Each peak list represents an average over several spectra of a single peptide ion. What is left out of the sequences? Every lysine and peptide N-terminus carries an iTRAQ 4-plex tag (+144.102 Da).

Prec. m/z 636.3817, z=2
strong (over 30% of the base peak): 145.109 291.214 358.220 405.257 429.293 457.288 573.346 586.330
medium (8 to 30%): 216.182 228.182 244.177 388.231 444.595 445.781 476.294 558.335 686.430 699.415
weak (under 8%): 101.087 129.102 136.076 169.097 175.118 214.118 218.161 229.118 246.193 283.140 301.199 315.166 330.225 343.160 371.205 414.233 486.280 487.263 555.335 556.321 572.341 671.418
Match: VGGVEIPANK 99%
Modifications: only the fixed ones; Calculated monoisotopic mass: 1270.7489 Da; Share of listed intensity explained: 88%; Bonds covered: 9 of 9; Source protein: Small ribosomal subunit protein uS13c (RPS13, P42732); Taxon: Arabidopsis thaliana
Fragment assignments:
291.214: y1
405.257: y2
476.294: y3
573.346: y4
686.430: y5
486.280: y8(2+)
244.177: b1
301.199: b2
358.220: b3
457.288: b4
586.330: b5
699.415: b6
388.231: y2-NH3
555.335: y4-H2O
556.321: y4-NH3
216.182: a1
330.225: a3
429.293: a4
558.335: a5
671.418: a6
169.097: int PA
214.118: int GGV
229.118: int VE
283.140: int PAN
343.160: int GGVE
145.109: tag ion

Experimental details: The sample originates from Arabidopsis thaliana. Spectra were acquired by HCD fragmentation.